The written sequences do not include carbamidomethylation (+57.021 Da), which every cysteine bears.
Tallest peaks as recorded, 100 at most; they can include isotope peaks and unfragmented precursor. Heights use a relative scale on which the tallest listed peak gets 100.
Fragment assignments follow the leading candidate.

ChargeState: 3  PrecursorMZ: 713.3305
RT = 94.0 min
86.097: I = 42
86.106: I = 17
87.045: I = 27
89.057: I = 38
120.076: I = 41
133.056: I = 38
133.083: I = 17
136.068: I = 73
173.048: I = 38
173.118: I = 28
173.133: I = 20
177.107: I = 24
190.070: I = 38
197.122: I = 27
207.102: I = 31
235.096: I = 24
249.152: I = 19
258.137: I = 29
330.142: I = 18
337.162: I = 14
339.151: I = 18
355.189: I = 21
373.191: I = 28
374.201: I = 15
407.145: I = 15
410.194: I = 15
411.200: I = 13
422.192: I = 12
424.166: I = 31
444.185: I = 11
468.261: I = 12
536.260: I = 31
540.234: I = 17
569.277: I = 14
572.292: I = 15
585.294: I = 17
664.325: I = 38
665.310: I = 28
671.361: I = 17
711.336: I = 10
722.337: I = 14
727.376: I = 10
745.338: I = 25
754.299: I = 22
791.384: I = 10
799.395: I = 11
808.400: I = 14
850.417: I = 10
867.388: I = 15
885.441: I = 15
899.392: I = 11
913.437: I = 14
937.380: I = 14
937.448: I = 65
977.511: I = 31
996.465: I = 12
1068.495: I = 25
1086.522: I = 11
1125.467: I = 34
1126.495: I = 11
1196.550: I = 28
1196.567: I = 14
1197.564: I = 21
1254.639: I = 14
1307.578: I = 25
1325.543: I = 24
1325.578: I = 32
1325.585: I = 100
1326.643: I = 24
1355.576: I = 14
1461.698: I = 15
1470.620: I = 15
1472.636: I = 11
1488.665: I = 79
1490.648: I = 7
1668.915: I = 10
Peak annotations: {"572.292": "b5", "671.361": "b6 +V", "937.448": "b8 +HE", "1068.495": "b9 +M", "1196.567": "b10 +Q", "1325.585": "b11 +E", "1488.665": "b12 +Y", "1307.578": "b11-H2O", "86.097": "imm L/I"}
Best match: SIEEIVHEMQEYILSFGN
Estimated confidence: fairly confident, 90%
Elemental formula: C95H144N22O32S
Calculated monoisotopic mass: 2137.0038 Da
Precursor mass error: -15.9 ppm
Organism: Helicobacter pylori
Stretches of unproven order: S1-I5, H7-E8, I13-N18

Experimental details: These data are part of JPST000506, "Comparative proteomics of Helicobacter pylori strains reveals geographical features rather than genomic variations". Recorded for this sample: organism: Helicobacter pylori. Digestion was done with trypsin.